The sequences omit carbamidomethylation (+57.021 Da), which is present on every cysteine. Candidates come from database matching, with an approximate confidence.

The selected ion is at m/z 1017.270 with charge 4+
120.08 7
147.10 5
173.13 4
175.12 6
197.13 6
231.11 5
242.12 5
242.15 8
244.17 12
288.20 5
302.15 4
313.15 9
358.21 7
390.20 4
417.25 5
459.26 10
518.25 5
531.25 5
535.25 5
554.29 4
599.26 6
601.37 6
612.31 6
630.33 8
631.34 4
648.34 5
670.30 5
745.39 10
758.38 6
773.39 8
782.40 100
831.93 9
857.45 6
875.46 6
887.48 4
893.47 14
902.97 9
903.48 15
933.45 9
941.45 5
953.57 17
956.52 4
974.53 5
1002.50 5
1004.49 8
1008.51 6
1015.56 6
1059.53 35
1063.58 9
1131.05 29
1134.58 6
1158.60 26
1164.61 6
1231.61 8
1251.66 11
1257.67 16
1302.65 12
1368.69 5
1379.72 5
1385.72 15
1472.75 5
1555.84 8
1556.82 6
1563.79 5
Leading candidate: [Acetyl]-DSRGNPTVEVDLFTSKGLFRAAVPSGASTGIYEALELR, probability 0.90
Mods: acetylation on the N-terminus; Share of listed intensity explained: 44%; Protein's organism: Homo sapiens; Measured neutral mass: 4065.051 Da; Order not shown by the fragments: D1-R20, P24-S25, G26-A27, G30-I31, Y32-E33, A34-L35
Fragment assignments: 175.12 -> y(1); 288.20 -> y(2); 417.25 -> y(3); 601.37 -> y(5); 893.47 -> y(7); 1063.58 -> y(9); 1164.61 -> y(10); 1251.66 -> y(11); 1379.72 -> y(13); 1563.79 -> y(15); 782.40 -> y(15)++; 831.93 -> y(16)++; 902.97 -> y(18)++; 875.46 -> y(7)-H2O; 773.39 -> y(15)-H2O++; 1158.60 -> b(21)-NH3++; 242.12 -> int(PSG); 242.15 -> int(AAV); 313.15 -> int(NPT); 120.08 -> F immonium; 903.48 -> y(18)++ isotope

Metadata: Organism of origin: Homo sapiens. Experimental condition: material: prostate tissue, formalin-fixed paraffin-embedded; method: Super-SILAC spike-in standard, SAX fractionation, Q Exactive; extract: whole cell protein extract, FASP digest. Fragmentation was done with HCD.